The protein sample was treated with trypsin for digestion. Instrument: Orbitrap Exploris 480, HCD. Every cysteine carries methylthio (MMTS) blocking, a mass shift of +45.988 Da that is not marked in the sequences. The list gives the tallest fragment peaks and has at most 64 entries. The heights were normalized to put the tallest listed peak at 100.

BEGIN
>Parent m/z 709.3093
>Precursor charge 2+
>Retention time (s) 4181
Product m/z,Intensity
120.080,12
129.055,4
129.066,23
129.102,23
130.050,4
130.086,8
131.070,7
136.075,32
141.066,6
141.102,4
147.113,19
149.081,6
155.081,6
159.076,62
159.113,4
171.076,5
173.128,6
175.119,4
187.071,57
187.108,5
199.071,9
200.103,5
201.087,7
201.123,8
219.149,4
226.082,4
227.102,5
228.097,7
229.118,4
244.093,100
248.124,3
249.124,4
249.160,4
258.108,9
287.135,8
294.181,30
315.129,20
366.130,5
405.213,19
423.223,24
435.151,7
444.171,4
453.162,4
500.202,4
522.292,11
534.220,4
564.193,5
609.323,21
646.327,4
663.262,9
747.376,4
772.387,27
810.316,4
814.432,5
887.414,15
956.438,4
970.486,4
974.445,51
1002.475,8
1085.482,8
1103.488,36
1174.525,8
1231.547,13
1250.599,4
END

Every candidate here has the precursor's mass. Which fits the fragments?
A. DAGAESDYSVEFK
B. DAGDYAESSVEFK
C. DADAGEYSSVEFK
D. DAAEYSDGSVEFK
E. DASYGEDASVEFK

Choice A, DAGAESDYSVEFK.

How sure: secure
Peak annotations: [(120.080, "imm(F)"), (129.066, "internal AG"), (129.102, "y1-H2O"), (130.086, "y1-NH3"), (136.075, "imm(Y)"), (147.113, "y1"), (159.076, "a2"), (159.113, "internal SV-CO"), (187.071, "b2"), (187.108, "internal SV"), (200.103, "internal AGA"), (201.087, "internal AE"), (201.123, "internal VE-CO"), (226.082, "b3-H2O"), (229.118, "internal VE"), (244.093, "b3"), (258.108, "internal GAE"), (287.135, "a4"), (294.181, "y2"), (315.129, "b4"), (366.130, "internal SDY"), (405.213, "y3-H2O"), (423.223, "y3"), (444.171, "b5"), (453.162, "internal SDYS"), (522.292, "y4"), (609.323, "y5"), (772.387, "y6"), (887.414, "y7"), (956.438, "y8-H2O"), (974.445, "y8"), (1085.482, "y9-H2O"), (1103.488, "y9"), (1174.525, "y10"), (1231.547, "y11")]